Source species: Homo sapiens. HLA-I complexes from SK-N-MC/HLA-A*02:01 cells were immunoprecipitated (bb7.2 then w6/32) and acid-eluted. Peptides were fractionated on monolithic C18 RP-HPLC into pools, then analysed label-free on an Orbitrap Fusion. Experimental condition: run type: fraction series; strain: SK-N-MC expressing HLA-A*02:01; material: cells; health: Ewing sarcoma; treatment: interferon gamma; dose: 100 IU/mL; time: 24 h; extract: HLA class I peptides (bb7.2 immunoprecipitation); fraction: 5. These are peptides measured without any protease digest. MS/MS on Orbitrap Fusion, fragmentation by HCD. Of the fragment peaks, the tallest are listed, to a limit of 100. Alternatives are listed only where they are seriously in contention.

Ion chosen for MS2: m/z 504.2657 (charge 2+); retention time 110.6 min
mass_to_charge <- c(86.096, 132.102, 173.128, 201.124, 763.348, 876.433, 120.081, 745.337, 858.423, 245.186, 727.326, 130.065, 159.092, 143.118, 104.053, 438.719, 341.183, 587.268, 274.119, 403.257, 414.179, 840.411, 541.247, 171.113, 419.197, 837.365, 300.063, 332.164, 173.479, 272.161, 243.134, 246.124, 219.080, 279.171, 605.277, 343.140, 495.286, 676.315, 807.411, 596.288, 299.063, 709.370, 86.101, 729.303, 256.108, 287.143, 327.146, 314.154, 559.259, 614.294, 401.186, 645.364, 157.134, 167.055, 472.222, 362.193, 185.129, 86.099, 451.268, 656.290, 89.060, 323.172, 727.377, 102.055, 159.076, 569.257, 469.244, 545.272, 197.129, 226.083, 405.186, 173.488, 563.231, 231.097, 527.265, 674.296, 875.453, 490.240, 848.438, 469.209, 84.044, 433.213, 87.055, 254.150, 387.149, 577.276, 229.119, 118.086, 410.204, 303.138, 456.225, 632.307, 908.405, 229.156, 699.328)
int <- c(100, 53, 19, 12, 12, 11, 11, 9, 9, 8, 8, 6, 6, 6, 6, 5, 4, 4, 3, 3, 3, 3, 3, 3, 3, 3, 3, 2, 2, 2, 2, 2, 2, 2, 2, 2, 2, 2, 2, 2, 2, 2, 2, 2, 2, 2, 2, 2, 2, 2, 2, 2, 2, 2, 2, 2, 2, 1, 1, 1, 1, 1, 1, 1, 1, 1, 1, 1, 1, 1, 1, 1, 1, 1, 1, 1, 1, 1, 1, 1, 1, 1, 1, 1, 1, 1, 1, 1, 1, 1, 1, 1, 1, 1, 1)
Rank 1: SLMSWSAIL (prob. 0.99)
Molecular formula: C46H74N10O13S
Matched intensity: 68%
Bond coverage: 6 of 8
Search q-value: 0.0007
Organism: Homo sapiens
Order not fixed by the main ion series: S1-L2, S6-A7
Labelled peaks: 86.096 [imm(L/I)], 132.102 [y1], 173.128 [a2], 201.124 [b2], 763.348 [b7], 876.433 [b8], 745.337 [b7-H2O], 858.423 [b8-H2O], 245.186 [y2], 159.092 [imm(W)], 104.053 [imm(M)], 587.268 [b5-H2O], 274.119 [int SW], 403.257 [y4], 419.197 [b4], 332.164 [b3], 272.161 [int SAI], 246.124 [int SW-CO], 219.080 [int MS], 605.277 [b5], 807.411 [y7], 256.108 [int SW-H2O], 314.154 [b3-H2O], 401.186 [b4-H2O], 157.134 [int AI-CO], 185.129 [int AI], 159.076 [int SA], 674.296 [b6-H2O], 848.438 [a8], 254.150 [int SAI-H2O]